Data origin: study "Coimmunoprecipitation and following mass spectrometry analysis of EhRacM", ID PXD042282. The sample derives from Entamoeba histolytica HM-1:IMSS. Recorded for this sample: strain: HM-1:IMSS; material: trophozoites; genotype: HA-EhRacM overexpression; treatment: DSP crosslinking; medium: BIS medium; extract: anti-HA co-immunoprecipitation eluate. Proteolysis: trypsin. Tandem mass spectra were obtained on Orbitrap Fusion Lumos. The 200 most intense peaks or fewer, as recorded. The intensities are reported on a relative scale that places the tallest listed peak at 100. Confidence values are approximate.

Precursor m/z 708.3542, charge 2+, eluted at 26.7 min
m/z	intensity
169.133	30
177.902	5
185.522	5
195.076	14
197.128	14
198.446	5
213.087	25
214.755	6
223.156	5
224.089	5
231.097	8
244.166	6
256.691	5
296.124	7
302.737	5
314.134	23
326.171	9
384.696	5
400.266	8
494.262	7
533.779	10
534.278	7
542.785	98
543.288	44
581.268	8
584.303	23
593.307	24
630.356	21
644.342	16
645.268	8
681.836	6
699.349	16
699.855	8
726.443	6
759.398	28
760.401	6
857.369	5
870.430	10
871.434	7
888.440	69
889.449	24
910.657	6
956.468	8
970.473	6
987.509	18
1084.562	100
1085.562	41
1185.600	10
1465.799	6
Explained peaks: 244.166 (y2 +PK); 400.266 (y3 +R); 630.356 (y5 +TE); 759.398 (y6 +E); 888.440 (y7 +E); 987.509 (y8 +V); 494.262 (y8^2); 1084.562 (y9 +P); 542.785 (y9^2); 1185.600 (y10 +T); 593.307 (y10^2); 231.097 (b2 +ET); 870.430 (y7-H2O); 533.779 (y9-H2O^2); 584.303 (y10-H2O^2); 213.087 (b2-H2O); 314.134 (b3-H2O); 699.349 (precursor-H2O^2); 169.133 (int(PV-CO)); 197.128 (int(PV)); 326.171 (int(PVE)); 534.278 (y9-H2O^2 iso1); 543.288 (y9^2 iso1); 699.855 (precursor-H2O^2 iso1); 760.401 (y6 iso1); 871.434 (y7-H2O iso1); 889.449 (y7 iso1); 1085.562 (y9 iso1)
Peptide candidates:
- ETTPVEETERPK (0.99)
Mods: none
Chemical formula: C59H98N16O24
Error: -0.1 ppm
Share of listed intensity explained: 83%
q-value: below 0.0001
Protein: Endoplasmic reticulum transmembrane protein (EHI_195140, C4M417)
Measured neutral mass: 1414.694 Da